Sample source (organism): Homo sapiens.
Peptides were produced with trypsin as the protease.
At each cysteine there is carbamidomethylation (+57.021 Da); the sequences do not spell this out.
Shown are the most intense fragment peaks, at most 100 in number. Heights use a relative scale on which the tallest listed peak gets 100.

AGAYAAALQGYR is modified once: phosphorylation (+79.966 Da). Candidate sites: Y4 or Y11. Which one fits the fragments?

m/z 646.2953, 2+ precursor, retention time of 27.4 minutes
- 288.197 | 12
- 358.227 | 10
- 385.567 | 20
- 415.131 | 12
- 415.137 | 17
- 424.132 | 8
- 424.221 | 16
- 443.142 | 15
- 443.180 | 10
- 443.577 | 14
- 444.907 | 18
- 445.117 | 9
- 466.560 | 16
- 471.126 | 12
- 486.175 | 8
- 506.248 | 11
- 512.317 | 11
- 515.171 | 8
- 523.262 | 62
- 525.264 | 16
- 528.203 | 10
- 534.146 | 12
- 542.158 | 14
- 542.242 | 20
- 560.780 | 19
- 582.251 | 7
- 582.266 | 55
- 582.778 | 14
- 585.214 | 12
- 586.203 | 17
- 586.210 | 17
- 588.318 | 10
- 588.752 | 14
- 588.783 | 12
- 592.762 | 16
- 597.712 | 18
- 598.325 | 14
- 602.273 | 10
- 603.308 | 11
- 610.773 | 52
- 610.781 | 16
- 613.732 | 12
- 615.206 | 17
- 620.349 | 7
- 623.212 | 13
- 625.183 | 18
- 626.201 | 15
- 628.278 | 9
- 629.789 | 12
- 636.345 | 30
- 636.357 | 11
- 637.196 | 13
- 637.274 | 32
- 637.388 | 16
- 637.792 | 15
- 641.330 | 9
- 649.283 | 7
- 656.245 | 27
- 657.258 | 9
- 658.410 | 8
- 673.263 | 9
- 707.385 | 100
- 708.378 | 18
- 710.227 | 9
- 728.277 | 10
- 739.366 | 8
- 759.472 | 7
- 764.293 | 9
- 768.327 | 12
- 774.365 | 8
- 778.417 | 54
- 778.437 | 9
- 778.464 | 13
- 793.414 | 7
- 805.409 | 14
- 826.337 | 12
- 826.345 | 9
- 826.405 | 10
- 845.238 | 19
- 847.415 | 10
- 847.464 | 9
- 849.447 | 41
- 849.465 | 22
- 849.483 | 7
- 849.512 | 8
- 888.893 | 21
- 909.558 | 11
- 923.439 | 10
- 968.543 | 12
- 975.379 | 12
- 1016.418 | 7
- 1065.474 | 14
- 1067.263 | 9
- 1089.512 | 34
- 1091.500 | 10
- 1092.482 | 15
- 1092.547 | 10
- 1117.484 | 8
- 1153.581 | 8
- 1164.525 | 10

Fits Y4, not Y11: y4 at 523.262, y6 at 707.385 and y7 at 778.417. The modification is on Y4: AGAY[Phospho]AAALQGYR.

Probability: 99%
Explained peaks: 523.262 is y4, 636.345 is y5, 707.385 is y6, 778.417 is y7, 849.465 is y8, 1092.482 is y9, 582.266 is y10++, 610.773 is y11++, 585.214 is b6, 656.245 is b7, 1117.484 is b11, 602.273 is y11-NH3++, 637.792 is precursor-NH3++